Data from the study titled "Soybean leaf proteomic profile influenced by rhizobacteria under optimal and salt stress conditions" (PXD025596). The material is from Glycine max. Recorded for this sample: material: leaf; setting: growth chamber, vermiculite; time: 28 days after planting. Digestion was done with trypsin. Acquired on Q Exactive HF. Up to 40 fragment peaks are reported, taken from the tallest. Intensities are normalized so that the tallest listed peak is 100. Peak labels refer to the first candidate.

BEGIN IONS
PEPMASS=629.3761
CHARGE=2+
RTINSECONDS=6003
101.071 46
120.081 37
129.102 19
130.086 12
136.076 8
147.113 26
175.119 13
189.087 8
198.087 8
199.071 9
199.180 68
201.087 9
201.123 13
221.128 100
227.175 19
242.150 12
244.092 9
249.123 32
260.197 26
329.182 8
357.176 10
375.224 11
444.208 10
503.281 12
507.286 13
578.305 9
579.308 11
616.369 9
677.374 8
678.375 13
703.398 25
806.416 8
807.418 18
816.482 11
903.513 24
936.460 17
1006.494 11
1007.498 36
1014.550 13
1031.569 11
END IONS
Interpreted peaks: y1 (147.113) | y2 (260.197) | y3 (375.224) | y4 (503.281) | y5 (616.369) | y6 (703.398) | y7 (816.482) | y8 (903.513) | y9 (1031.569) | b2 (227.175) | y1-H2O (129.102) | y1-NH3 (130.086) | y9-NH3 (1014.550) | y9-H2O²⁺ (507.286) | a2 (199.180) | int(LQS) (329.182) | int(LQD) (357.176) | int(SLQD) (444.208) | imm(Q) (101.071)
Leading candidate: LLQSLSLQDIK (99%)
PTMs: none; Molecular formula: C56H100N14O18; Intensity explained: 49%; Bond coverage: 9 of 10; Residues whose order the peaks leave open: none